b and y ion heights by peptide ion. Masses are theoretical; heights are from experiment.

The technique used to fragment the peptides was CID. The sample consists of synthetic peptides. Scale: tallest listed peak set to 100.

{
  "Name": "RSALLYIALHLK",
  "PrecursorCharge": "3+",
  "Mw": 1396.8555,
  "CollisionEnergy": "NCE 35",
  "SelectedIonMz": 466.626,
  "data": [[147.113, 10, "y1"], [158.092, 4, "b3(2+)"], [199.132, 19, "y3(2+)"], [214.634, 3, "b4(2+)"], [244.140, 10, "b2"], [255.674, 3, "y4(2+)"], [260.197, 9, "y2"], [271.176, 4, "b5(2+)"], [291.192, 7, "y5(2+)"], [315.178, 3, "b3"], [347.734, 33, "y6(2+)"], [352.708, 25, "b6(2+)"], [397.256, 13, "y3"], [409.250, 34, "b7(2+)"], [428.262, 32, "b4"], [429.266, 61, "y7(2+)"], [444.769, 45, "b8(2+)"], [485.808, 6, "y8(2+)"], [501.311, 7, "b9(2+)"], [510.340, 35, "y4"], [541.346, 87, "b5"], [542.350, 29, "y9(2+)"], [569.840, 29, "b10(2+)"], [577.868, 43, "y10(2+)"], [581.377, 100, "y5"], [621.384, 3, "y11(2+)"], [626.382, 32, "b11(2+)"], [694.461, 42, "y6"], [704.409, 78, "b6"], [817.493, 9, "b7"], [857.524, 15, "y7"], [888.530, 4, "b8"], [1001.614, 3, "b9"]]
}

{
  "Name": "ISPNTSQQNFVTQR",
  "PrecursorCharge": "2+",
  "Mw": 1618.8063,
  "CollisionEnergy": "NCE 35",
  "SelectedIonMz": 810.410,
  "data": [[404.225, 7, "y3"], [503.294, 4, "y4"], [650.362, 3, "y5"], [710.352, 100, "y12(2+)"], [728.357, 1, "b7"], [753.868, 9, "y13(2+)"], [764.405, 5, "y6"], [892.464, 4, "y7"], [1020.522, 3, "y8"], [1107.554, 4, "y9"], [1117.527, 2, "b10"], [1208.602, 2, "y10"], [1216.596, 4, "b11"]]
}

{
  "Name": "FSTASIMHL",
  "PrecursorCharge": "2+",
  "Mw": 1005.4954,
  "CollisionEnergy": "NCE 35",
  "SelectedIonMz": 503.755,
  "data": [[235.108, 12, "b2"], [269.161, 4, "y2"], [386.705, 6, "y7(2+)"], [400.201, 10, "y3"], [407.193, 4, "b4"], [438.208, 100, "b8(2+)"], [494.225, 43, "b5"], [513.285, 6, "y4"], [600.317, 24, "y5"], [671.354, 14, "y6"], [772.402, 33, "y7"], [859.434, 4, "y8"], [875.408, 22, "b8"]]
}

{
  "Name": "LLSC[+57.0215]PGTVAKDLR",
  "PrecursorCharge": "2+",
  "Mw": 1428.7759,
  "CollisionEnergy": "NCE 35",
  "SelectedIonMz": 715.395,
  "data": [[227.175, 6, "b2"], [288.203, 75, "y2"], [314.207, 4, "b3"], [403.230, 3, "y3"], [474.238, 6, "b4"], [478.780, 15, "y9(2+)"], [531.325, 4, "y4"], [558.795, 18, "y10(2+)"], [571.291, 1, "b5"], [602.362, 69, "y5"], [628.312, 1, "b6"], [658.853, 10, "y12(2+)"], [701.430, 7, "y6"], [802.478, 3, "y7"], [828.428, 2, "b8"], [859.500, 10, "y8"], [899.466, 1, "b9"], [956.552, 89, "y9"], [1027.560, 2, "b10"], [1116.583, 5, "y10"], [1142.587, 100, "b11"], [1203.615, 15, "y11"], [1255.672, 3, "b12"]]
}

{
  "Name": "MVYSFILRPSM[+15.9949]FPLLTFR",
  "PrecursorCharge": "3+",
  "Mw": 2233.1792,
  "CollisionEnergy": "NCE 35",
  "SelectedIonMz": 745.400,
  "data": [[231.116, 3, "b2"], [373.732, 2, "y6(2+)"], [394.180, 3, "b3"], [423.235, 1, "y3"], [447.266, 3, "y7(2+)"], [481.212, 3, "b4"], [505.778, 8, "b8(2+)"], [536.319, 2, "y4"], [564.299, 1, "y9(2+)"], [612.826, 31, "y10(2+)"], [628.280, 4, "b5"], [649.403, 2, "y5"], [671.338, 4, "b11(2+)"], [690.876, 40, "y11(2+)"], [793.399, 1, "b13(2+)"], [803.961, 36, "y13(2+)"], [854.448, 7, "b7"], [877.495, 24, "y14(2+)"], [893.524, 2, "y7"], [906.483, 1, "b15(2+)"], [921.011, 29, "y15(2+)"], [1002.542, 100, "y16(2+)"], [1010.549, 13, "b8"], [1052.077, 7, "y17(2+)"], [1224.645, 9, "y10"]]
}

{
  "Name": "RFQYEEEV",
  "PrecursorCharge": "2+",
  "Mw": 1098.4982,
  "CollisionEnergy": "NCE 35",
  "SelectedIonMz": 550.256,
  "data": [[247.129, 7, "y2"], [304.177, 2, "b2"], [362.674, 2, "b5(2+)"], [376.171, 7, "y3"], [427.196, 9, "b6(2+)"], [432.235, 16, "b3"], [491.717, 100, "b7(2+)"], [505.214, 6, "y4"], [595.299, 12, "b4"], [668.277, 9, "y5"], [724.341, 31, "b5"], [796.336, 1, "y6"], [853.384, 42, "b6"], [982.427, 57, "b7"]]
}

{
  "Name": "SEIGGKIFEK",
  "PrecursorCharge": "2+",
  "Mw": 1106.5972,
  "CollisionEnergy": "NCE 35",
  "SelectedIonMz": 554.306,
  "data": [[217.082, 20, "b2"], [276.155, 3, "y2"], [330.166, 3, "b3"], [387.187, 1, "b4"], [389.727, 7, "y7(2+)"], [423.224, 12, "y3"], [446.269, 100, "y8(2+)"], [481.253, 1, "b9(2+)"], [510.790, 5, "y9(2+)"], [536.308, 18, "y4"], [572.304, 2, "b6"], [664.403, 2, "y5"], [685.388, 5, "b7"], [721.424, 11, "y6"], [778.446, 54, "y7"], [832.456, 4, "b8"], [891.530, 23, "y8"], [961.499, 11, "b9"]]
}

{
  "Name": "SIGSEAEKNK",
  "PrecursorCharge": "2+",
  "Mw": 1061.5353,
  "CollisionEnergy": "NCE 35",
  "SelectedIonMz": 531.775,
  "data": [[201.123, 9, "b2"], [258.145, 6, "b3"], [261.156, 9, "y2"], [345.177, 4, "b4"], [359.690, 6, "y6(2+)"], [389.251, 15, "y3"], [401.701, 6, "b8(2+)"], [403.206, 12, "y7(2+)"], [431.717, 100, "y8(2+)"], [474.219, 19, "b5"], [488.259, 37, "y9(2+)"], [518.293, 19, "y4"], [545.257, 4, "b6"], [589.330, 16, "y5"], [674.299, 24, "b7"], [718.373, 13, "y6"], [802.394, 6, "b8"], [805.405, 10, "y7"], [862.427, 75, "y8"], [916.437, 15, "b9"], [975.511, 3, "y9"]]
}

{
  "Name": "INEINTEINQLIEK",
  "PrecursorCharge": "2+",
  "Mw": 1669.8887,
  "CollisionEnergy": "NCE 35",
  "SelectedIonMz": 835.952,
  "data": [[276.155, 9, "y2"], [357.177, 35, "b3"], [389.239, 15, "y3"], [470.261, 18, "b4"], [502.324, 16, "y4"], [584.304, 9, "b5"], [630.382, 9, "y5"], [657.867, 2, "y11(2+)"], [685.352, 6, "b6"], [722.388, 7, "y12(2+)"], [744.425, 58, "y6"], [779.410, 13, "y13(2+)"], [814.394, 12, "b7"], [857.509, 54, "y7"], [927.478, 12, "b8"], [986.552, 41, "y8"], [1041.521, 4, "b9"], [1087.599, 47, "y9"], [1169.580, 10, "b10"], [1201.642, 100, "y10"], [1282.664, 13, "b11"], [1314.726, 28, "y11"], [1395.748, 14, "b12"], [1443.769, 12, "y12"], [1524.790, 6, "b13"]]
}

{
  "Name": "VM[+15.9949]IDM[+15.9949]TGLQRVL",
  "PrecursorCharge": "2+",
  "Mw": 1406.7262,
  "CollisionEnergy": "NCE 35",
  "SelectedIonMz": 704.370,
  "data": [[231.170, 3, "y2"], [247.111, 13, "b2"], [360.195, 5, "b3"], [387.271, 21, "y3"], [393.745, 1, "y7(2+)"], [467.263, 1, "y8(2+)"], [475.222, 8, "b4"], [515.330, 27, "y4"], [524.776, 4, "y9(2+)"], [581.318, 17, "y10(2+)"], [589.289, 73, "b10(2+)"], [622.258, 10, "b5"], [628.414, 20, "y5"], [638.823, 100, "b11(2+)"], [654.836, 10, "y11(2+)"], [685.436, 21, "y6"], [723.305, 5, "b6"], [780.327, 3, "b7"], [786.483, 12, "y7"], [893.411, 10, "b8"], [933.519, 15, "y8"], [1021.469, 10, "b9"], [1048.546, 23, "y9"], [1161.630, 34, "y10"], [1177.570, 5, "b10"]]
}

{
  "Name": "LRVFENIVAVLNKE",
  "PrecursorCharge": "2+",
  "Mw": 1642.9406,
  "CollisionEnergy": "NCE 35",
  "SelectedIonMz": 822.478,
  "data": [[276.155, 8, "y2"], [390.198, 13, "y3"], [436.753, 3, "b7(2+)"], [486.287, 12, "b8(2+)"], [500.295, 2, "y9(2+)"], [503.282, 19, "y4"], [516.329, 3, "b4"], [521.806, 11, "b9(2+)"], [564.817, 2, "y10(2+)"], [571.340, 5, "b10(2+)"], [602.351, 11, "y5"], [627.882, 2, "b11(2+)"], [638.351, 3, "y11(2+)"], [645.372, 11, "b5"], [673.388, 21, "y6"], [684.904, 8, "b12(2+)"], [687.885, 3, "y12(2+)"], [748.951, 29, "b13(2+)"], [759.415, 7, "b6"], [765.936, 6, "y13(2+)"], [772.456, 12, "y7"], [872.499, 20, "b7"], [885.540, 3, "y8"], [971.567, 47, "b8"], [999.583, 8, "y9"], [1042.604, 48, "b9"], [1128.626, 3, "y10"], [1141.673, 100, "b10"], [1254.757, 52, "b11"], [1275.694, 2, "y11"], [1368.800, 32, "b12"], [1374.763, 2, "y12"], [1496.895, 2, "b13"]]
}

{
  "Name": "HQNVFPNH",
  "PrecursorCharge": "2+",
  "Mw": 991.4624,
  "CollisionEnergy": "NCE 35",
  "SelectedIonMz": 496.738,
  "data": [[156.077, 15, "y1"], [266.125, 19, "b2"], [270.120, 5, "y2"], [362.182, 5, "b6(2+)"], [367.172, 54, "y3"], [380.168, 4, "b3"], [419.204, 14, "b7(2+)"], [428.209, 11, "y7(2+)"], [479.236, 100, "b4"], [514.241, 19, "y4"], [613.309, 6, "y5"], [626.305, 57, "b5"], [723.357, 3, "b6"], [727.352, 35, "y6"], [837.400, 30, "b7"], [855.411, 10, "y7"]]
}

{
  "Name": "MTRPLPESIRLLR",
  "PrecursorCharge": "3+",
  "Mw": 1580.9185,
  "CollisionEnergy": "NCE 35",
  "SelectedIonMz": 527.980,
  "data": [[175.119, 7, "y1"], [233.095, 2, "b2"], [243.628, 1, "b4(2+)"], [288.203, 4, "y2"], [300.170, 2, "b5(2+)"], [335.740, 3, "y5(2+)"], [348.697, 3, "b6(2+)"], [379.256, 100, "y6(2+)"], [389.197, 14, "b3"], [401.287, 8, "y3"], [413.218, 3, "b7(2+)"], [443.777, 2, "y7(2+)"], [456.734, 1, "b8(2+)"], [486.249, 3, "b4"], [492.303, 13, "y8(2+)"], [513.276, 18, "b9(2+)"], [548.846, 1, "y9(2+)"], [557.388, 1, "y4"], [591.327, 12, "b10(2+)"], [597.372, 95, "y10(2+)"], [599.333, 21, "b5"], [647.869, 7, "b11(2+)"], [670.472, 1, "y5"], [675.422, 1, "y11(2+)"], [696.386, 4, "b6"], [704.411, 30, "b12(2+)"], [725.946, 3, "y12(2+)"], [757.504, 1, "y6"], [825.429, 36, "b7"], [912.461, 3, "b8"], [983.600, 1, "y8"]]
}

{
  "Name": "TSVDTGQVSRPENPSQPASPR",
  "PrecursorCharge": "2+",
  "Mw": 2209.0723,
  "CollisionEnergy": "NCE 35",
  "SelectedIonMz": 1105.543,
  "data": [[527.294, 5, "y5"], [629.307, 2, "b12(2+)"], [761.392, 1, "y14(2+)"], [839.437, 9, "y8"], [853.932, 3, "y16(2+)"], [904.456, 100, "y17(2+)"], [953.480, 22, "y9"], [961.969, 1, "y18(2+)"], [969.961, 1, "b19(2+)"], [1011.504, 1, "y19(2+)"], [1031.512, 6, "b10"], [1082.522, 2, "y10"], [1179.575, 16, "y11"], [1257.607, 12, "b12"], [1371.650, 4, "b13"], [1683.793, 4, "b16"]]
}